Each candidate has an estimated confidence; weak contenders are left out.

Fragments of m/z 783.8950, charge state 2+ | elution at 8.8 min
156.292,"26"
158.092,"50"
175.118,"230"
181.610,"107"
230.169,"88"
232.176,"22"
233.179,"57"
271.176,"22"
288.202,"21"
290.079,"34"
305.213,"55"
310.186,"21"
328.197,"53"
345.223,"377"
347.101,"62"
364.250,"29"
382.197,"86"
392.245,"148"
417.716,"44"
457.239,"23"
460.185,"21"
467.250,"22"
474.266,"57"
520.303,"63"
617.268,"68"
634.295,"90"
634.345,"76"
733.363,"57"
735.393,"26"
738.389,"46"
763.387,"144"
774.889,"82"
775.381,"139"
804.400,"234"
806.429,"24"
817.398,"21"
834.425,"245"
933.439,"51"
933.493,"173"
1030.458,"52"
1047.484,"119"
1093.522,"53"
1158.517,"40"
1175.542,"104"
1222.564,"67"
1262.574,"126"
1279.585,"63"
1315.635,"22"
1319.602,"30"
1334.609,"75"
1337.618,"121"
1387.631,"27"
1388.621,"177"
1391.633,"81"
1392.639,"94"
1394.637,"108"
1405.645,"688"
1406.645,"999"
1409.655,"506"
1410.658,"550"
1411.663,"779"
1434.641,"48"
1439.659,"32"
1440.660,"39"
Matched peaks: y1 (175.118), y2 (288.202), y3 (345.223), y4 (474.266), y5 (634.295), y6 (733.363), y7 (804.400), y8 (933.439), y9 (1047.484), y10 (1175.542), b1 (392.245), b2 (520.303), b3 (634.345), b4 (763.387), b5 (834.425), b6 (933.493), b7 (1093.522), b8 (1222.564), b9 (1279.585), y1-NH3 (158.092), y2-NH3 (271.176), y3-NH3 (328.197), y4-NH3 (457.239), y5-NH3 (617.268), y9-NH3 (1030.458), y10-NH3 (1158.517), b5-NH3 (817.398), a1 (364.250), a4 (735.393), a5 (806.429), parent-H2O²⁺ (774.889), parent-NH3²⁺ (775.381), C[Carbamidomethyl]EG internal (347.101), EAVC[Carbamidomethyl] internal (460.185), tag ion (305.213)
Ranked matches:
- [TMTpro]-SQNEAVC[Carbamidomethyl]EGLR	99%
Theoretical neutral mass: 1565.7792 Da | Error: -2.4 ppm | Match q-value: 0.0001 | Observed mass: 1565.775 Da

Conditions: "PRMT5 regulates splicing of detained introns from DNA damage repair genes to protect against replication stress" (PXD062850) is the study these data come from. The sample under study is from Homo sapiens. The study asks why Merkel cell carcinoma cells are sensitive to PRMT5 inhibition. Cells were treated with a PRMT5 inhibitor for 4, 8 or 12 days and profiled by multiplexed TMT proteomics, alongside CRISPR screening and transcriptome analysis of detained intron splicing. Recorded for this sample: material: Merkel cell carcinoma cells. Protease for the digest: trypsin. The fragmentation method was HCD, and the measurements were made on Orbitrap Eclipse.